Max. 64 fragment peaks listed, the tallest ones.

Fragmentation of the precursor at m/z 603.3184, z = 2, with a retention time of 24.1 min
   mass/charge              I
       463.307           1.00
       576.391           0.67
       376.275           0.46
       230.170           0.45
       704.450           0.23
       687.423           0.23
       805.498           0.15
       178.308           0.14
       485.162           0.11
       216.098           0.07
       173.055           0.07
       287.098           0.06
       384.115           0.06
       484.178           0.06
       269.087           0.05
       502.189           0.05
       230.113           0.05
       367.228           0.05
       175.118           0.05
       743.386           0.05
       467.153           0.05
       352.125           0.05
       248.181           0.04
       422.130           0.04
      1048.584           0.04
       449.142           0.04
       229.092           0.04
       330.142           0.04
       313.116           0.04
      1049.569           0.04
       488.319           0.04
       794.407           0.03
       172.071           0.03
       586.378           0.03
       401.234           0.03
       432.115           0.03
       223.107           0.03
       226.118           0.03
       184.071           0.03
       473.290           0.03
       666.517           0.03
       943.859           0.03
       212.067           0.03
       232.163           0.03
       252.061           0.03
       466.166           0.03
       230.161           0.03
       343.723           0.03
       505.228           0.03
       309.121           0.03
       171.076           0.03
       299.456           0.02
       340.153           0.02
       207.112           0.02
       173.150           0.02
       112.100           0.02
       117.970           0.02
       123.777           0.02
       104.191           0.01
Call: DGNNTQLSK(tmt) - 99%
Monoisotopic mass: 1204.6251 Da; Cleavages seen: 7 of 8; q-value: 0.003; Source protein: Protein S100-A11 (S100a11, P50543); Location: 23-31; Species: Mus musculus; Observed mass: 1204.622 Da; Order not shown by the fragments: D1-G2
Assigned peaks: 172.071 = internal GN, 173.055 = b2, 216.098 = internal NT, 229.092 = internal NN, 230.113 = internal TQ, 230.170 = intact tag, 269.087 = b3-H2O, 287.098 = b3, 330.142 = internal NNT, 343.723 = y4-H2O^2+, 376.275 = y1, 384.115 = b4-NH3, 463.307 = y2, 484.178 = b5-H2O, 485.162 = b5-NH3, 502.189 = b5, 576.391 = y3, 687.423 = y4-NH3, 704.450 = y4, 805.498 = y5

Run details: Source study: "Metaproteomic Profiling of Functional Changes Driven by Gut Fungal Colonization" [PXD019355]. The sample was sourced from Mus musculus. The sample: material: jejunal tissue. The protease here was trypsin. How were the spectra acquired? On Orbitrap Fusion Lumos, using HCD.